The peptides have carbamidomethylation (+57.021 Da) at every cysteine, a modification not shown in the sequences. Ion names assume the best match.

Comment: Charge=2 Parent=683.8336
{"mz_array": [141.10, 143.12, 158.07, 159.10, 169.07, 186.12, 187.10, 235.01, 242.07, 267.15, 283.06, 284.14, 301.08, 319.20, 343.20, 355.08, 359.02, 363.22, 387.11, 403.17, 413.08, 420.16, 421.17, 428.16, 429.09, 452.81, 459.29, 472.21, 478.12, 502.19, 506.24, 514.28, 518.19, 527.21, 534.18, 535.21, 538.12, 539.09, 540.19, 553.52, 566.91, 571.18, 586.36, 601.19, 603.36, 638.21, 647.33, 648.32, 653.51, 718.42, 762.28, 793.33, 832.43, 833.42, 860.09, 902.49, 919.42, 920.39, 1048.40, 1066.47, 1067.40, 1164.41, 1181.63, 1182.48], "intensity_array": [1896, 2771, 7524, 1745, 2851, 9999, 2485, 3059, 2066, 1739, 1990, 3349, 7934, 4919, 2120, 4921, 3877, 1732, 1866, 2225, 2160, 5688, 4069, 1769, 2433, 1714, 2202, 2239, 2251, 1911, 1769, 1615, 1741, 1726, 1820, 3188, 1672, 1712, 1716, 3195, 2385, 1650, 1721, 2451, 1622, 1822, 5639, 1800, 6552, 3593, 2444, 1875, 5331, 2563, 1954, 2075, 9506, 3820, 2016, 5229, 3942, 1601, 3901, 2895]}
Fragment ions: y3 (319.20), y4 (420.16), y6 (647.33), y7 (718.42), y8 (832.43), y9 (919.42), y10 (1066.47), y11 (1181.63), b2 (186.12), b3 (301.08), b5 (535.21), b10 (1048.40), y4-NH3 (403.17), y9-NH3 (902.49), b2-NH3 (169.07), b3-H2O (283.06), b3-NH3 (284.14), b5-NH3 (518.19), a2 (158.07), y6 iso1 (648.32), y8 iso1 (833.42), y9 iso1 (920.39), y10 iso1 (1067.40), y11 iso1 (1182.48)
Top candidate: NADFSNANLTTAK
Estimated confidence: 0.99
Modified residues: none | Molecular formula: C57H91N17O22 | Calculated mass: 1365.6525 Da | Explained intensity: 53% | Backbone bonds with an ion: 8 of 12 | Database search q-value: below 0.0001 | Source protein: Pentapeptide repeat (Tery_0401, Q119F7) | Species: Trichodesmium erythraeum | Measured neutral mass: 1365.653 Da

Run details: Source organism: Trichodesmium erythraeum IMS101. Recorded for this sample: strain: IMS101. Proteins were cut into peptides with trypsin. Tandem mass spectra were obtained on Orbitrap Fusion. Expect fragment mass errors of up to 0.5 m/z.